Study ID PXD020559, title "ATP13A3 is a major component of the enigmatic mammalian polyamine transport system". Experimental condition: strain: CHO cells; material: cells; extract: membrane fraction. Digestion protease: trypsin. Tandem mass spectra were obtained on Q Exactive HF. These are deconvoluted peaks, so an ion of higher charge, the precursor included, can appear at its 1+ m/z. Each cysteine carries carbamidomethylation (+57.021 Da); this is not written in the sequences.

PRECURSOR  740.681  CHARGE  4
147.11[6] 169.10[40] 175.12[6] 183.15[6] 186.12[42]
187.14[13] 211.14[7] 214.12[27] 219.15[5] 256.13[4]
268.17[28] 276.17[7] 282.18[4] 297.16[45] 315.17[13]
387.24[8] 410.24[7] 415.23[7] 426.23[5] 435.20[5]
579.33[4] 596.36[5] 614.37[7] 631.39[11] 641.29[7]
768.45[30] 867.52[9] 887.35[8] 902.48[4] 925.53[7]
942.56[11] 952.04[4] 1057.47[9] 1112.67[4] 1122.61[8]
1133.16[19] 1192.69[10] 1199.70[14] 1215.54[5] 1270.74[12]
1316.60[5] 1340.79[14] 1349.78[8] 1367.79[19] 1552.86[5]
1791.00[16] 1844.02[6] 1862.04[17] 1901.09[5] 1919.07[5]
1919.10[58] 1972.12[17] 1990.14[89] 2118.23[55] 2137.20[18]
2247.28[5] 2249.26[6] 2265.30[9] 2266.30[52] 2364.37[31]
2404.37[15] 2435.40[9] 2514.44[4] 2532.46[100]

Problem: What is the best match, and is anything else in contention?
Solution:
- NVTLPAVFKAPIRPDIVNFVHTNLRK (99%)

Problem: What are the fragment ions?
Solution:
  147.11 y1
  169.10 internal PA
  183.15 internal LP-CO
  186.12 a2
  211.14 internal LP
  214.12 b2
  268.17 internal PAV
  276.17 internal FK
  282.18 internal LPA
  297.16 b3-H2O
  315.17 b3
  410.24 b4-H2O
  415.23 internal PAVF
  579.33 internal PIRPD
  614.37 y5-NH3
  631.39 y5
  768.45 y6
  867.52 y7
  1133.16 y19(2+)
  1340.79 y11
  1552.86 y13
  1901.09 y16-H2O
  1919.10 y16
  1972.12 y17-H2O
  1990.14 y17
  2118.23 y18
  2247.28 y19-H2O
  2265.30 y19
  2364.37 y20
  2435.40 y21
  2514.44 y22-H2O
  2532.46 y22

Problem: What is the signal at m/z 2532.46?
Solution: The annotation at m/z 2532.46 is y22, which stands for the last 22 residues (PAVFKAPIRPDIVNFVHTNLRK), charge 1+.

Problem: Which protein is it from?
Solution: Lactase-like protein (I79_006744, G3H8N4), residues 393 to 418 (not unique: other genes encoding it, 1).

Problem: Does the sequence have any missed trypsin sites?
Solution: Total missed: 2 (after K9 and R25).

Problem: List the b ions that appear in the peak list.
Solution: b2 and b3.